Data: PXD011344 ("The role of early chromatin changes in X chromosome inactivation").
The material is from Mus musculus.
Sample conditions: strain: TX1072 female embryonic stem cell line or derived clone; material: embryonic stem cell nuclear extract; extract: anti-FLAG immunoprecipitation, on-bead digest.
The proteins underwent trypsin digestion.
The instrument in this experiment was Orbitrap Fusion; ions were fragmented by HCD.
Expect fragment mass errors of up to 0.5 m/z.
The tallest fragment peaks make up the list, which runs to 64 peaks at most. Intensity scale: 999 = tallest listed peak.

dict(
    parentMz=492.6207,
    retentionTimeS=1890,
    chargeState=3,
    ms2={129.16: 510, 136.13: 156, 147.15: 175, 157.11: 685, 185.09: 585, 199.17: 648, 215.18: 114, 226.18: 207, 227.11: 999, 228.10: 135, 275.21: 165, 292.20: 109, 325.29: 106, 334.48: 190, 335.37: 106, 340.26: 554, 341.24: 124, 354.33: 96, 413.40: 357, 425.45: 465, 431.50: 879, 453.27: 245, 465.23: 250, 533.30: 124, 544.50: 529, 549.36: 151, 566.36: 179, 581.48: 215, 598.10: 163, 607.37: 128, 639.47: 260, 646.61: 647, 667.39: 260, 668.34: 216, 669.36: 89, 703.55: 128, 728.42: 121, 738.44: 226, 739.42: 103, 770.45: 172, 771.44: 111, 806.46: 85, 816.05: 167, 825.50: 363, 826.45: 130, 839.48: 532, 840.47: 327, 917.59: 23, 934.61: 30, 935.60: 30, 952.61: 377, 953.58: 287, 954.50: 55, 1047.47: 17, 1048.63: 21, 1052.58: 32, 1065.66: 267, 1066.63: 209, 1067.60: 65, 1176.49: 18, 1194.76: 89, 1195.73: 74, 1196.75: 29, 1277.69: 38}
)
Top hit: LAPEIITATQYKK (confidence 99%)
Modifications: none; Chemical formula: C68H114N16O20; Matched intensity: 49%; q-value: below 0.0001; Precursor neutral mass: 1474.840 Da; Order not shown by the fragments: L1-A2, T7-A8, Q10-Y11
Peak labels: y1 147.15, y2 275.21, y4 566.36, y5 667.39, y5^2+ 334.48, y7 839.48, y8 952.61, y9 1065.66, y9^2+ 533.30, y10 1194.76, y10^2+ 598.10, y11^2+ 646.61, y11^3+ 431.50, b2 185.09, y1-H2O 129.16, y4-NH3 549.36, y8-H2O 934.61, y8-NH3 935.60, y9-NH3 1048.63, a2 157.11, y6 or b7 738.44, imm. Y 136.13, y7 isotope 840.47, y8 isotope 953.58, y9 isotope 1066.63, y10 isotope 1195.73